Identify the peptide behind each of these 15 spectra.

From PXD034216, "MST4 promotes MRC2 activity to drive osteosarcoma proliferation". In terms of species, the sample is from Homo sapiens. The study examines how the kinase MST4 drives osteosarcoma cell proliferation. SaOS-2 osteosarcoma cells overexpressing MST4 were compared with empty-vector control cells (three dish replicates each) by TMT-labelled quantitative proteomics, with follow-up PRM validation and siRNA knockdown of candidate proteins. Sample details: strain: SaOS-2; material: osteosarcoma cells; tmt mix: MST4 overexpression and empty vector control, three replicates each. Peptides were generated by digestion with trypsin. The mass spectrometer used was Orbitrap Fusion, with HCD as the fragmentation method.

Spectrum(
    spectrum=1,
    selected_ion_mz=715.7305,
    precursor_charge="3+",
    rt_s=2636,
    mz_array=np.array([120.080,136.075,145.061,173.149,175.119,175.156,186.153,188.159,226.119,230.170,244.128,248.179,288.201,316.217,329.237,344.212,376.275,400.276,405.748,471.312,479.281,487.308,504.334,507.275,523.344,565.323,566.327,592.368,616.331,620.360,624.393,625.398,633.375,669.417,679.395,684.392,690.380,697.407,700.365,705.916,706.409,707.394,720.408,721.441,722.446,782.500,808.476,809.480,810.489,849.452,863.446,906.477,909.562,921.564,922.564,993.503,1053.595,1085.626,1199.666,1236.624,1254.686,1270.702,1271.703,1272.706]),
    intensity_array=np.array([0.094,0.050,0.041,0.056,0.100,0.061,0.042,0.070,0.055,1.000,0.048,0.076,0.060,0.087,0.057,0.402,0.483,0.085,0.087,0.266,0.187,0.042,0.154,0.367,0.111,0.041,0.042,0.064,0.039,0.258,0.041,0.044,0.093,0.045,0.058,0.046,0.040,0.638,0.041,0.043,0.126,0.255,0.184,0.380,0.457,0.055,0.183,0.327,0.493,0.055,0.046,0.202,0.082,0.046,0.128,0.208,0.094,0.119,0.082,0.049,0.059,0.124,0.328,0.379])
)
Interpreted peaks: 376.275 = y1 +K[+229.1629], 504.334 = y2 +Q, 633.375 = y3 +E, 720.408 = y4 +S, 849.452 = y5 +E, 906.477 = y6 +G, 993.503 = y7 +S, 1236.624 = y10 +SGV, 329.237 = b1 +[+229.1629]-V, 400.276 = b2 +A, 471.312 = b3 +A, 697.407 = b5 +PE, 810.489 = b6 +I, 909.562 = b7 +V, 487.308 = y2-NH3, 679.395 = b5-H2O, 669.417 = a5, 782.500 = a6, 226.119 = int. VSG-H2O, 244.128 = int. VSG, 230.170 = cleaved tag
Peptide: [+229.1629]-VAAPEIVSGVSGESEQK[+229.1629]
Estimated probability: 99%
Cleavages seen: 13 of 16; From protein: Nuclear valosin-containing protein-like (NVL, O15381)

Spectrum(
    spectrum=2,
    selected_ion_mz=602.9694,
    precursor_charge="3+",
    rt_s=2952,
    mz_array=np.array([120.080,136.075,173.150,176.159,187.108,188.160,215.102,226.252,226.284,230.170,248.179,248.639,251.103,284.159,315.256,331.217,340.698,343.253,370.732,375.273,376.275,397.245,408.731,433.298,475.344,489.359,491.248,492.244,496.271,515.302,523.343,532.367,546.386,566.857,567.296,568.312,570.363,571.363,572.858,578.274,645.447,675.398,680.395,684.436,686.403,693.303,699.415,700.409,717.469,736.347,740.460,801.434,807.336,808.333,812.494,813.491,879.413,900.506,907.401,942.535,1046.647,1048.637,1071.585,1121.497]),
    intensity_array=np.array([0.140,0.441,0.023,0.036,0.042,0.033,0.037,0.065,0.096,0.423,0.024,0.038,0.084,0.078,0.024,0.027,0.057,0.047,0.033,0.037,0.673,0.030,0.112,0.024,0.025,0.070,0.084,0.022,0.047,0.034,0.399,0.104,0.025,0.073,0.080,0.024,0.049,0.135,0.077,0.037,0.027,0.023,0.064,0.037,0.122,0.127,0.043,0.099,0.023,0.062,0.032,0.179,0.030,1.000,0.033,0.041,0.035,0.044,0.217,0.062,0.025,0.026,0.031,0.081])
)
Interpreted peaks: 376.275 = y1 +K[+229.1629], 523.343 = y2 +F, 686.403 = y3 +Y, 801.434 = y4 +D, 900.506 = y5 +V, 331.217 = b1 +[+229.1629]-T, 491.248 = b2 +C[+57.0215], 578.274 = b3 +S, 693.303 = b4 +D, 808.333 = b5 +D, 907.401 = b6 +V, 1121.497 = b8 +VD, 187.108 = int. DV-CO, 215.102 = int. DV, 120.080 = immonium F, 136.075 = immonium Y, 230.170 = cleaved tag
Peptide: [+229.1629]-TC[+57.0215]SDDVVDYFK[+229.1629]
Estimated probability: 99%
Cleavages seen: 10 of 10; From protein: 28S rRNA (cytosine-C(5))-methyltransferase (NSUN5, Q96P11)

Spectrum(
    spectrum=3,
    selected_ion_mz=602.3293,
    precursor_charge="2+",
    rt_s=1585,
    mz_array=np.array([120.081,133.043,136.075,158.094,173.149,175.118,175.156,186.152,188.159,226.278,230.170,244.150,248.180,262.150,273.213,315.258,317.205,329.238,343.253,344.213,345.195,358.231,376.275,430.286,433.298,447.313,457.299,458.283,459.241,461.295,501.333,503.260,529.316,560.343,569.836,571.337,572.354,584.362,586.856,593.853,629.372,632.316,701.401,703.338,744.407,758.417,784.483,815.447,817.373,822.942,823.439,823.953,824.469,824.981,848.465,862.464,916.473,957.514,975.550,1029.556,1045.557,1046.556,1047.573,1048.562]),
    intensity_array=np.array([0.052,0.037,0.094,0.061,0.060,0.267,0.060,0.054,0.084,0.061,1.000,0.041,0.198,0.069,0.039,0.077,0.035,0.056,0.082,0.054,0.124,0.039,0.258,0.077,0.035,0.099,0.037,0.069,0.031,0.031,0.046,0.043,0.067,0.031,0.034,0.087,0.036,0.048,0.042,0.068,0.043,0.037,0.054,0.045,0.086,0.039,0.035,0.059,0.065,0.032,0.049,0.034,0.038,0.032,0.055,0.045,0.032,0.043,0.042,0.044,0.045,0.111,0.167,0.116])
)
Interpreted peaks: 175.118 = y1 +R, 572.354 = y5, 701.401 = y6 +E, 317.205 = b1 +[+229.1629]-S, 503.260 = b3 +AD, 632.316 = b4 +E, 703.338 = b5 +A, 817.373 = b6 +N, 916.473 = b7 +V, 1029.556 = b8 +L, 158.094 = y1-NH3, 230.170 = cleaved tag
Peptide: [+229.1629]-SADEANVLR
Estimated probability: 90%
Cleavages seen: 7 of 8; From protein: Nucleolar MIF4G domain-containing protein 1 (NOM1, Q5C9Z4)

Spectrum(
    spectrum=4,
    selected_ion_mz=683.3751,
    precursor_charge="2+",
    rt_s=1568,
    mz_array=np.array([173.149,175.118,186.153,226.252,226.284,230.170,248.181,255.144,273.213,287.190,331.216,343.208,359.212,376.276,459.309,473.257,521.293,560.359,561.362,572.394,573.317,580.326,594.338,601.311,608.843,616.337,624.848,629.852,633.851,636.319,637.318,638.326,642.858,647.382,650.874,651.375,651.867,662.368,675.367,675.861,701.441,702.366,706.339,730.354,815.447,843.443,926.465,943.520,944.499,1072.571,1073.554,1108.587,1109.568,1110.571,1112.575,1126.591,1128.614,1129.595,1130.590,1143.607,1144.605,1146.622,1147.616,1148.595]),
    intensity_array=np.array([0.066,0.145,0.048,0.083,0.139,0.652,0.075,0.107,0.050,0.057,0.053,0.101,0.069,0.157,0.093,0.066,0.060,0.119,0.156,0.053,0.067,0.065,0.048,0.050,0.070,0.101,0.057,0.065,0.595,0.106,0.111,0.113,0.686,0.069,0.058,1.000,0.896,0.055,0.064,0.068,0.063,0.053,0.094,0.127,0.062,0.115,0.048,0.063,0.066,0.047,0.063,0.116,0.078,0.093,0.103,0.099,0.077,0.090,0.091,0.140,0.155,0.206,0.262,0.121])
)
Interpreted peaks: 376.276 = y1 +K[+229.1629], 359.212 = b1 +[+229.1629]-E, 473.257 = b2 +N, 601.311 = b3 +Q, 730.354 = b4 +E, 843.443 = b5 +L, 459.309 = y2-CH4SO, 572.394 = y3-CH4SO, 701.441 = y4-CH4SO, 331.216 = a1, 573.317 = a3, 815.447 = a5, 651.375 = p-CH4SO²⁺, 230.170 = cleaved tag
Peptide: [+229.1629]-ENQELM[+15.9949]K[+229.1629]
Estimated probability: 90%
Cleavages seen: 6 of 6; From protein: Nestin (NES, P48681)

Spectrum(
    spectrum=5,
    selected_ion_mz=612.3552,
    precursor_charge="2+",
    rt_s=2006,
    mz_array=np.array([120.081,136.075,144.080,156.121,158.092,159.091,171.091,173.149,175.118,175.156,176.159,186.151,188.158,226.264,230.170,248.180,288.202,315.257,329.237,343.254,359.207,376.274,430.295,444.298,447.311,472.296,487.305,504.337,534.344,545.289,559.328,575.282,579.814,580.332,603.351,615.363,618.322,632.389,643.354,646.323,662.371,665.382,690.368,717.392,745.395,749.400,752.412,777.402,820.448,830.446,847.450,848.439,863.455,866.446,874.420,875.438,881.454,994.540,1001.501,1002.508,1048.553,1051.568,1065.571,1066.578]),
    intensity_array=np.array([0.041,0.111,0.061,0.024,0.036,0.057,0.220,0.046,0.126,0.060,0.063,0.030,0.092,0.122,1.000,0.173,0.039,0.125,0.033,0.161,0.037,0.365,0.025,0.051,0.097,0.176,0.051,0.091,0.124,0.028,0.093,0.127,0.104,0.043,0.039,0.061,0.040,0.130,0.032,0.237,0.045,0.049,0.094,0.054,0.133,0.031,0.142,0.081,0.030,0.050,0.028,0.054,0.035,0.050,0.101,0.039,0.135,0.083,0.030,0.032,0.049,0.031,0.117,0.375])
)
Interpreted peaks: 376.274 = y1 +K[+229.1629], 447.311 = y2 +A, 534.344 = y3 +S, 665.382 = y4 +M, 752.412 = y5 +S, 881.454 = y6 +E, 343.254 = b1 +[+229.1629]-L, 472.296 = b2 +E, 559.328 = b3 +S, 690.368 = b4 +M, 777.402 = b5 +S, 848.439 = b6 +A, 863.455 = y6-H2O, 315.257 = a1, 444.298 = a2, 662.371 = a4, 749.400 = a5, 603.351 = p-H2O²⁺, 230.170 = cleaved tag
Peptide: [+229.1629]-LESMSAK[+229.1629]
Estimated probability: 99%
Cleavages seen: 6 of 6; From protein: Fanconi anemia group D2 protein (FANCD2, Q9BXW9)

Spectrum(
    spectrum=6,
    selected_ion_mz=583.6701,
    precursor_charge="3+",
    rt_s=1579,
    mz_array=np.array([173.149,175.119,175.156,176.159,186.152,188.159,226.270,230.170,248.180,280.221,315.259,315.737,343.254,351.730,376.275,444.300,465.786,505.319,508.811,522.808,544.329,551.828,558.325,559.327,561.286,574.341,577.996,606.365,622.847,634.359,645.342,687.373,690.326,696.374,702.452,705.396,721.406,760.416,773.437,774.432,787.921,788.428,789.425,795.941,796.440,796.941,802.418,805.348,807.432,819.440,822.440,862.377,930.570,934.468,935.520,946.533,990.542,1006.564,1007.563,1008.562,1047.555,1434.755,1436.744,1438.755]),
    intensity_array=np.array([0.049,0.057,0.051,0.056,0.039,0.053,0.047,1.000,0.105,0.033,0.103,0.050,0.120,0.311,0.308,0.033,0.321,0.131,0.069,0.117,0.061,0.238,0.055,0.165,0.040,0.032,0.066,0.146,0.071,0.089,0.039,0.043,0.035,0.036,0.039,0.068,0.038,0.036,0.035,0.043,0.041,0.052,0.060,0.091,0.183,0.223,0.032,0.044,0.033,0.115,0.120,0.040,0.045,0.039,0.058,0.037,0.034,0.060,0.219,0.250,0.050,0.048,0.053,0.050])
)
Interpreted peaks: 376.275 = y1 +K[+229.1629], 505.319 = y2 +E, 634.359 = y3 +E, 705.396 = y4 +A, 819.440 = y5 +N, 934.468 = y6 +D, 1047.555 = y7 +L, 702.452 = b2 +[+229.1629]-K[+229.1629]D, 351.730 = b2²⁺, 930.570 = b4 +LD, 465.786 = b4²⁺, 522.808 = b5²⁺ +N, 558.325 = b6²⁺ +A, 622.847 = b7²⁺ +E, 687.373 = b8²⁺ +E, 802.418 = y5-NH3, 577.996 = p-NH3³⁺, 230.170 = cleaved tag
Peptide: [+229.1629]-K[+229.1629]DLDNAEEK[+229.1629]
Estimated probability: 99%
Cleavages seen: 7 of 8; From protein: Rab GTPase-activating protein 1 (RABGAP1, Q9Y3P9)

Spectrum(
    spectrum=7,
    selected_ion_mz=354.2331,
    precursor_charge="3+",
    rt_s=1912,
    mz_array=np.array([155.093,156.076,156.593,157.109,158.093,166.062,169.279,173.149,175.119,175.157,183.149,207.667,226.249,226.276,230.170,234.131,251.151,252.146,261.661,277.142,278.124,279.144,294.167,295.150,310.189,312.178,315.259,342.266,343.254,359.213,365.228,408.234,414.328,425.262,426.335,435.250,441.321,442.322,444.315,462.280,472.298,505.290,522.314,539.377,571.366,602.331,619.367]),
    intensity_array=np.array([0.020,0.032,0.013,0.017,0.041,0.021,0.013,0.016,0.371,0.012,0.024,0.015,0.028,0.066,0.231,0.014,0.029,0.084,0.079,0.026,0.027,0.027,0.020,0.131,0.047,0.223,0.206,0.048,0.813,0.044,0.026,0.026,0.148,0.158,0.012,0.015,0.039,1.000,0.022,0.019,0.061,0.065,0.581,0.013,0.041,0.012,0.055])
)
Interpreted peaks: 175.119 = y1 +R, 312.178 = y2 +H, 156.593 = y2²⁺, 425.262 = y3 +L, 522.314 = y4 +P, 261.661 = y4²⁺, 619.367 = y5 +P, 310.189 = y5²⁺, 442.322 = b2 +[+229.1629]-VL, 539.377 = b3 +P, 157.109 = y1-H2O, 158.093 = y1-NH3, 294.167 = y2-H2O, 295.150 = y2-NH3, 408.234 = y3-NH3, 505.290 = y4-NH3, 414.328 = a2, 251.151 = int. LH, 230.170 = cleaved tag
Peptide: [+229.1629]-VLPPLHR
Estimated probability: 95%
Cleavages seen: 5 of 6; From protein: Disintegrin and metalloproteinase domain-containing protein 12 (ADAM12, O43184)

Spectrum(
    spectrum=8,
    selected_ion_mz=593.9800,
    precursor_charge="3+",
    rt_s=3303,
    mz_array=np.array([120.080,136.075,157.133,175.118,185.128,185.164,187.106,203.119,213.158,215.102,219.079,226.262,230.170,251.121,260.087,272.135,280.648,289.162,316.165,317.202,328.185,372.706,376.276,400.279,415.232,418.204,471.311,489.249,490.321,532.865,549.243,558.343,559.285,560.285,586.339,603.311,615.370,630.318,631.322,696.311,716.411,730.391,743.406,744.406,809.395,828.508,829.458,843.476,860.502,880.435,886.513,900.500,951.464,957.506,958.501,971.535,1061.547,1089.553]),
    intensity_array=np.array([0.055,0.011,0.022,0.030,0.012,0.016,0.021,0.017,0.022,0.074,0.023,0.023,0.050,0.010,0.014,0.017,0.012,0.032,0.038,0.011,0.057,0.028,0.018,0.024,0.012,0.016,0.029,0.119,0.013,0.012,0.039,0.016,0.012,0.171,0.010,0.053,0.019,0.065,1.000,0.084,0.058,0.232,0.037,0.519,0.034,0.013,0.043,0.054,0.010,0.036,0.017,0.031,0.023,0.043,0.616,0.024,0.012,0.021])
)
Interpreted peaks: 175.118 = y1 +R, 289.162 = y2 +N, 418.204 = y3 +E, 549.243 = y4 +M, 696.311 = y5 +F, 809.395 = y6 +I, 880.435 = y7 +A, 951.464 = y8 +A, 400.279 = b2 +[+229.1629]-GL, 471.311 = b3 +A, 558.343 = b4 +S, 615.370 = b5 +G, 730.391 = b6 +D, 829.458 = b7 +V, 900.500 = b8 +A, 971.535 = b9 +A, 272.135 = y2-NH3, 120.080 = immonium F, 230.170 = cleaved tag
Peptide: [+229.1629]-GLASGDVAAIFMENR
Estimated probability: 99%
Cleavages seen: 13 of 14; From protein: Long-chain fatty acid transport protein 4 (SLC27A4, Q6P1M0)

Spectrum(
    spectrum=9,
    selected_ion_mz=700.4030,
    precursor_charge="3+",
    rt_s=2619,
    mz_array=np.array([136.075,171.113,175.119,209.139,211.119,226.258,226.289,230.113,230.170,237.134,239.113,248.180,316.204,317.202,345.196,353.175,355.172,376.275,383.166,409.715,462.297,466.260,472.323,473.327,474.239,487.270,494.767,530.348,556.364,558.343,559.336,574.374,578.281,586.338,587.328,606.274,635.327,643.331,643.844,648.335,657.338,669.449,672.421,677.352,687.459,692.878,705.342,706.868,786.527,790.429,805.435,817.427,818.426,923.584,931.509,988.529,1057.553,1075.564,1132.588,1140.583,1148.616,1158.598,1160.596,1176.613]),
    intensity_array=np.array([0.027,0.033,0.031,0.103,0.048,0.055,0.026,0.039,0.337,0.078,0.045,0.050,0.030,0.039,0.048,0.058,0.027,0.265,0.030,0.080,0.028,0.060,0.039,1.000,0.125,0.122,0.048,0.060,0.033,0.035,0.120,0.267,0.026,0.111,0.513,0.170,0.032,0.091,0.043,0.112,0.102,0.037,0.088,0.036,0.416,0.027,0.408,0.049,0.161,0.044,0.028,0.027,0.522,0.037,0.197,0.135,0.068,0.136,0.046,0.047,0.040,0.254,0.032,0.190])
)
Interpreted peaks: 376.275 = y1 +K[+229.1629], 473.327 = y2 +P, 574.374 = y3 +T, 687.459 = y4 +L, 786.527 = y5 +V, 923.584 = y6 +H, 462.297 = y6²⁺, 317.202 = b1 +[+229.1629]-S, 606.274 = b3 +C[+57.0215]E, 705.342 = b4 +V, 818.426 = b5 +I, 931.509 = b6 +I, 988.529 = b7 +G, 1075.564 = b8 +S, 1176.613 = b9 +T, 657.338 = b10²⁺ +H, 706.868 = b11²⁺ +V, 556.364 = y3-H2O, 669.449 = y4-H2O, 1057.553 = b8-H2O, 1158.598 = b9-H2O, 648.335 = b10-H2O²⁺, 578.281 = a3, 790.429 = a5, 1148.616 = a9, 171.113 = int. IG, 209.139 = int. HV-CO, 211.119 = int. TH-CO, 237.134 = int. HV, 239.113 = int. TH, 383.166 = int. GSTH, 230.170 = cleaved tag
Peptide: [+229.1629]-SC[+57.0215]EVIIGSTHVLTPK[+229.1629]
Estimated probability: 99%
Cleavages seen: 13 of 14; From protein: Syntaxin-binding protein 3 (STXBP3, O00186)

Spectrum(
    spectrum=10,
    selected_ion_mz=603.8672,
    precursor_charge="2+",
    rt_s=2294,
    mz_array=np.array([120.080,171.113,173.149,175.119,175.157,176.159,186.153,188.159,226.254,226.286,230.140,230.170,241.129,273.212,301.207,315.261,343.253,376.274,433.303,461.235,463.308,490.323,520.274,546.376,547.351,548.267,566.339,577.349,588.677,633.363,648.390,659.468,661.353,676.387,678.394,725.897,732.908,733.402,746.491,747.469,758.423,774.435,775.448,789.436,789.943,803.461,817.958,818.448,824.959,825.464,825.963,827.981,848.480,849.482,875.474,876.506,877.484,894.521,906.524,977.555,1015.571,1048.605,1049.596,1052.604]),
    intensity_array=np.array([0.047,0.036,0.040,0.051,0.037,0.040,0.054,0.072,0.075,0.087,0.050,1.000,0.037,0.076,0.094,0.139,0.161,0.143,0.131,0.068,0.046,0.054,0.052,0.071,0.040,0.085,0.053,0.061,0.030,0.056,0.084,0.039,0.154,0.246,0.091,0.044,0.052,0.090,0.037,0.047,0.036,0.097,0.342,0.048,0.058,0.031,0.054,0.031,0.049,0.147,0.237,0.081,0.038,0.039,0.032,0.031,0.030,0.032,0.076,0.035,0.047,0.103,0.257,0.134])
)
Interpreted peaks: 376.274 = y1 +K[+229.1629], 433.303 = y2 +G, 546.376 = y3 +L, 659.468 = y4 +L, 746.491 = y5 +S, 906.524 = y6 +C[+57.0215], 301.207 = b1 +[+229.1629]-A, 461.235 = b2 +C[+57.0215], 548.267 = b3 +S, 661.353 = b4 +L, 774.435 = b5 +L, 273.212 = a1, 520.274 = a3, 230.170 = cleaved tag
Peptide: [+229.1629]-AC[+57.0215]SLLGK[+229.1629]
Estimated probability: 99%
Cleavages seen: 6 of 6; From protein: Aspartate--tRNA ligase, mitochondrial (DARS2, Q6PI48)

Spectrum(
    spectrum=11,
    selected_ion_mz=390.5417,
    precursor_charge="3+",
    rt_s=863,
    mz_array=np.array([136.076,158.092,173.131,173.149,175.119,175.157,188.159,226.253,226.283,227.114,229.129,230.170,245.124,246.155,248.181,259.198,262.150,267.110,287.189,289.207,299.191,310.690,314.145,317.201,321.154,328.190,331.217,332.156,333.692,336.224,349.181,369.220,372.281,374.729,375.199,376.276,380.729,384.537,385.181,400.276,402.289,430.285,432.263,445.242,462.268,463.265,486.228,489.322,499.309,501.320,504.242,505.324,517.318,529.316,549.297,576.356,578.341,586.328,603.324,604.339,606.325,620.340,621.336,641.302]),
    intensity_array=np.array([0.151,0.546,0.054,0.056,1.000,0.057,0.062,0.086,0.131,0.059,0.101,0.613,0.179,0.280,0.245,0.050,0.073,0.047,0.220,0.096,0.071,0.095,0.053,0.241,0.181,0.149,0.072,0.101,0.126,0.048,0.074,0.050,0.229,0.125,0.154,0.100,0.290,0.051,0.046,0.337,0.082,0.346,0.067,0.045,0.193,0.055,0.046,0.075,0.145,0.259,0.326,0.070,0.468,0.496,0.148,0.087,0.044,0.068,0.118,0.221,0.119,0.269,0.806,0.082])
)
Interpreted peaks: 175.119 = y1 +R, 246.155 = y2 +A, 375.199 = y3 +E, 504.242 = y4 +E, 641.302 = y5 +H, 321.154 = y5²⁺, 287.189 = b1 +[+229.1629]-G, 400.276 = b2 +L, 529.316 = b3 +E, 333.692 = b4²⁺ +H, 158.092 = y1-NH3, 229.129 = y2-NH3, 486.228 = y4-H2O, 259.198 = a1, 372.281 = a2, 501.320 = a3, 384.537 = p-H2O³⁺, 230.170 = cleaved tag
Peptide: [+229.1629]-GLEHEEAR
Estimated probability: 99%
Cleavages seen: 7 of 7; From protein: Zinc finger protein with KRAB and SCAN domains 8 (ZKSCAN8, Q15776)

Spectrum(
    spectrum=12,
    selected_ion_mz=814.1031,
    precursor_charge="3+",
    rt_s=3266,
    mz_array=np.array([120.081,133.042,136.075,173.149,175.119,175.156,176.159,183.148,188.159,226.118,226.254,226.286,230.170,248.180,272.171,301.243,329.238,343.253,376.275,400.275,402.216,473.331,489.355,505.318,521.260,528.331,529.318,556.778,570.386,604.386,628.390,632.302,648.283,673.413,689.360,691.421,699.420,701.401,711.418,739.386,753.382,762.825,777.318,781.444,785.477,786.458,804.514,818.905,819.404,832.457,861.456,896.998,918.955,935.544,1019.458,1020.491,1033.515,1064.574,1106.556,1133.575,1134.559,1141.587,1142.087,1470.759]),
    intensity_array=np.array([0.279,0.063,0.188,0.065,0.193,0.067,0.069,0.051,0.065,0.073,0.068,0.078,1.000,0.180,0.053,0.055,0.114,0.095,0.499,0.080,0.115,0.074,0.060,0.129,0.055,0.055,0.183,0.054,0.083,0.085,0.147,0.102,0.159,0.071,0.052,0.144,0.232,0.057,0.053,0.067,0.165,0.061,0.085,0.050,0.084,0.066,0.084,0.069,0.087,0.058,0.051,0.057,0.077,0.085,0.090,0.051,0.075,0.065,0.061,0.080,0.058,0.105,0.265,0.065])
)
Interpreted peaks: 376.275 = y1 +K[+229.1629], 505.318 = y2 +E, 604.386 = y3 +V, 691.421 = y4 +S, 804.514 = y5 +L, 935.544 = y6 +M, 1064.574 = y7 +E, 711.418 = y8²⁺ +K[+229.1629], 896.998 = y11²⁺ +ELE, 402.216 = b2 +[+229.1629]-GD, 648.283 = b4 +MD, 777.318 = b5 +E, 1019.458 = b7 +LE, 753.382 = b9²⁺ +K[+229.1629]E, 818.905 = b10²⁺ +M, 918.955 = b12²⁺ +LS, 673.413 = y4-H2O, 230.170 = cleaved tag, 819.404 = b10²⁺ M+1
Peptide: [+229.1629]-GDMDELEK[+229.1629]EMLSVEK[+229.1629]
Estimated probability: 99%
Cleavages seen: 11 of 14; From protein: Structural maintenance of chromosomes protein 1A (SMC1A, Q14683)

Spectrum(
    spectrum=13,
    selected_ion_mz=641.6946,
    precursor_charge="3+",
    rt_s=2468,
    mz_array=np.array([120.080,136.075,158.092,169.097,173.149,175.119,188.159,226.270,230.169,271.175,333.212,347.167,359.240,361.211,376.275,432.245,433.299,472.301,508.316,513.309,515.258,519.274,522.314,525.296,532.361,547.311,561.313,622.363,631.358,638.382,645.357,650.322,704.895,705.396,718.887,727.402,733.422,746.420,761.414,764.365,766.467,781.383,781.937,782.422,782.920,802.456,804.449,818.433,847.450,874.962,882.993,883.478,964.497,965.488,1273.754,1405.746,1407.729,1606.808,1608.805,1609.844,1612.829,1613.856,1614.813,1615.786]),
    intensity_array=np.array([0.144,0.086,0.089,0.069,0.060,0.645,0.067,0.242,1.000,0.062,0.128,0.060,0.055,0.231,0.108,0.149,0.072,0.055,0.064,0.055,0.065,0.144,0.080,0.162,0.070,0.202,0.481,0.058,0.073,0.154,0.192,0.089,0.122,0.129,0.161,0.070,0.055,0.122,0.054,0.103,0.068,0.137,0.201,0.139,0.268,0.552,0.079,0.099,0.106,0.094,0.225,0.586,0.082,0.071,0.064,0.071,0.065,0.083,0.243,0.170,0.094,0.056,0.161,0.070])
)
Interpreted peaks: 175.119 = y1 +R, 359.240 = y3 +AI, 705.396 = y6 +AFQ, 802.456 = y7 +P, 1273.754 = y9 +NK[+229.1629], 746.420 = y11²⁺ +SM, 781.937 = y12²⁺ +A, 361.211 = b1 +[+229.1629]-M, 432.245 = b2 +A, 519.274 = b3 +S, 650.322 = b4 +M, 764.365 = b5 +N, 561.313 = b6²⁺ +K[+229.1629], 645.357 = b8²⁺ +PA, 718.887 = b9²⁺ +F, 782.920 = b10²⁺ +Q, 818.433 = b11²⁺ +A, 158.092 = y1-NH3, 271.175 = y2-NH3, 333.212 = a1, 169.097 = int. PA, 515.258 = int. PAFQA, 120.080 = immonium F, 230.169 = cleaved tag
Peptide: [+229.1629]-MASMNK[+229.1629]PAFQAIR
Estimated probability: 99%
Cleavages seen: 12 of 12; From protein: Activating signal cointegrator 1 complex subunit 3 (ASCC3, Q8N3C0)

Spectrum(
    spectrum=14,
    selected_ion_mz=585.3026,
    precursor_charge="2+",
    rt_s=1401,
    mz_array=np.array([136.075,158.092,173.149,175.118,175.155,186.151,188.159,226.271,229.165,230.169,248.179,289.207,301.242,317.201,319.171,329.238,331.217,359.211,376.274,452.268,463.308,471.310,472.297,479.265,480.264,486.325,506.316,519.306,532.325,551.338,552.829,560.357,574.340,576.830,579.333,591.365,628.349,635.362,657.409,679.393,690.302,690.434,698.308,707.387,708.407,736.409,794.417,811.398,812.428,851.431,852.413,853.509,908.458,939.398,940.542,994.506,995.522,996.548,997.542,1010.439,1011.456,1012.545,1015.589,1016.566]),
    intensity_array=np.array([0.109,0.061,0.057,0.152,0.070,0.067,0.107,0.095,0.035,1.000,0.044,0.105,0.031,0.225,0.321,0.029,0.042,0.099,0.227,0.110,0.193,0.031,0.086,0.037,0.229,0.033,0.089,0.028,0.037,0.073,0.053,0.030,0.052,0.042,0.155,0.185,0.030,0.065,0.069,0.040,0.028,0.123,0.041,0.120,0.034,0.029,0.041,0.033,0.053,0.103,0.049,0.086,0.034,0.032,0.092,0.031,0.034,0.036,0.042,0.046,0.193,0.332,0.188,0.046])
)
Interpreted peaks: 175.118 = y1 +R, 319.171 = y3 +GS, 698.308 = y6 +YTD, 811.398 = y7 +L, 359.211 = b1 +[+229.1629]-E, 472.297 = b2 +L, 635.362 = b3 +Y, 736.409 = b4 +T, 851.431 = b5 +D, 908.458 = b6 +G, 158.092 = y1-NH3, 331.217 = a1, 708.407 = a4, 136.075 = immonium Y, 230.169 = cleaved tag
Peptide: [+229.1629]-ELYTDGSR
Estimated probability: 99%
Cleavages seen: 7 of 7; From protein: Inositol-trisphosphate 3-kinase C (ITPKC, Q96DU7)

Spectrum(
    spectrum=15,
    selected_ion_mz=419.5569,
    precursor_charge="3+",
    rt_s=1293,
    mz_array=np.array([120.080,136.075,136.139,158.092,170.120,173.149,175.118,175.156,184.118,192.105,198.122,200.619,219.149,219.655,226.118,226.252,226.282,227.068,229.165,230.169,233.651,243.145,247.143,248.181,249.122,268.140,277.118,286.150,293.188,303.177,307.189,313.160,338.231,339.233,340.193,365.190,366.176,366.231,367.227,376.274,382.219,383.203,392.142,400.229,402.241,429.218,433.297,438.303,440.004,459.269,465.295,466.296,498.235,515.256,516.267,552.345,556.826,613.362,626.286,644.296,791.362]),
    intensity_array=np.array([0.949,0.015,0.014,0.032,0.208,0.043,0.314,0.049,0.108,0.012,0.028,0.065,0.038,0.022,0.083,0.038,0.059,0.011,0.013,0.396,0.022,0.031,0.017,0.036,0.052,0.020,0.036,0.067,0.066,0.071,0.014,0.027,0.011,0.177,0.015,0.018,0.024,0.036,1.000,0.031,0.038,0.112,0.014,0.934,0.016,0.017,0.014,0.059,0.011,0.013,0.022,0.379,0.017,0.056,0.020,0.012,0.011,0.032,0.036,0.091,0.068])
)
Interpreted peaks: 175.118 = y1 +R, 303.177 = y2 +Q, 400.229 = y3 +P, 200.619 = y3²⁺, 515.256 = y4 +D, 644.296 = y5 +E, 791.362 = y6 +F, 367.227 = b1 +[+229.1629]-H, 184.118 = b1²⁺, 466.296 = b2 +V, 233.651 = b2²⁺, 613.362 = b3 +F, 307.189 = b3²⁺, 429.218 = b5²⁺ +ED, 158.092 = y1-NH3, 286.150 = y2-NH3, 382.219 = y3-H2O, 383.203 = y3-NH3, 192.105 = y3-NH3²⁺, 626.286 = y5-H2O, 339.233 = a1, 438.303 = a2, 198.122 = int. PQ-CO, 219.149 = int. VF-CO, 226.118 = int. PQ, 247.143 = int. VF, 249.122 = int. FE-CO, 277.118 = int. FE, 392.142 = int. FED, 120.080 = immonium F, 230.169 = cleaved tag
Peptide: [+229.1629]-HVFEDPQR
Estimated probability: 99%
Cleavages seen: 7 of 7; From protein: Retrotransposon-derived protein PEG10 (PEG10, Q86TG7)